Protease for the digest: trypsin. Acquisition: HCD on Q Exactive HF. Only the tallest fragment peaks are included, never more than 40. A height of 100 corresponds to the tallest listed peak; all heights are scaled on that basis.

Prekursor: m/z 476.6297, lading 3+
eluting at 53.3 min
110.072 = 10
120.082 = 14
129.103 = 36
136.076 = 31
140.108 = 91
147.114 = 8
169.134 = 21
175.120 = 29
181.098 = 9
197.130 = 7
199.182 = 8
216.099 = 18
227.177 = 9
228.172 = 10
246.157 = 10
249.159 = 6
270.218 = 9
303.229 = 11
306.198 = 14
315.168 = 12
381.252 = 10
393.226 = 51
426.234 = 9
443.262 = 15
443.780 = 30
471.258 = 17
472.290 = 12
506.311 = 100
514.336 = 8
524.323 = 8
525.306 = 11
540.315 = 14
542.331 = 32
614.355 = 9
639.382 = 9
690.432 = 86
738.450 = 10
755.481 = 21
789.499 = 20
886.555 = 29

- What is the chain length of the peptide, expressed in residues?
  A total of 12 residues.

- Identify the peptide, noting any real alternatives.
  VKTNVPVK(+56.03)LFAR
Estimated confidence: 90%
Next best: none close

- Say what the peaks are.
  imm(F) at 120.082, internal-VP-CO at 169.134, y_1+ at 175.120, internal-VP at 197.130, internal-TN at 216.099, b_2+ at 228.172, y_2+ at 246.157, internal-TNV at 315.168, internal-PVK(+56.03) at 381.252, y_3+ at 393.226, b_4-NH3+ at 426.234, b_4+ at 443.262, y_7++ at 443.780, y_4+ at 506.311, a_5+ at 514.336, b_5-H2O+ at 524.323, b_5-NH3+ at 525.306, b_5+ at 542.331, b_6+ at 639.382, y_5+ at 690.432, b_7+ at 738.450, y_6+ at 789.499, y_7+ at 886.555